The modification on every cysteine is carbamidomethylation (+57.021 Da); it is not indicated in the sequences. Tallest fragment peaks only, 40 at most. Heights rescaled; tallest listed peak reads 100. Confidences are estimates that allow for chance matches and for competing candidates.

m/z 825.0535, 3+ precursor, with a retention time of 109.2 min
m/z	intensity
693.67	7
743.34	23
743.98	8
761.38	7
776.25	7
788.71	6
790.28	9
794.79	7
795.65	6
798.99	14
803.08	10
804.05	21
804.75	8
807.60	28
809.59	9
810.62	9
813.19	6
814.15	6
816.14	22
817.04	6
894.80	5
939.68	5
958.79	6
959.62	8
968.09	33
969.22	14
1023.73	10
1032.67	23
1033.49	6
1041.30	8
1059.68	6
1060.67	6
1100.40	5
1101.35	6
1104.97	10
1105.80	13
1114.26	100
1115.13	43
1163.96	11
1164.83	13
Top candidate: FVYEGSADFSCLPTFGVIVAQK with a calcium ion in place of two protons (+37.947 Da); the site is not settled, 0.35
Neutral mass: 2472.139 Da
Fragment annotation: y17++ 939.68, y18++ 968.09, y19++ 1032.67, y10 1059.68, y20++ 1114.26, b21++ or y21++ 1163.96

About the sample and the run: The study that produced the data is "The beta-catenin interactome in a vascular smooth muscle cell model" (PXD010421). The sample was sourced from Rattus norvegicus. Digested with trypsin. Acquisition details: instrument LTQ Orbitrap Elite, fragmentation CID. Fragment masses are of low resolution, good to about 0.5 m/z.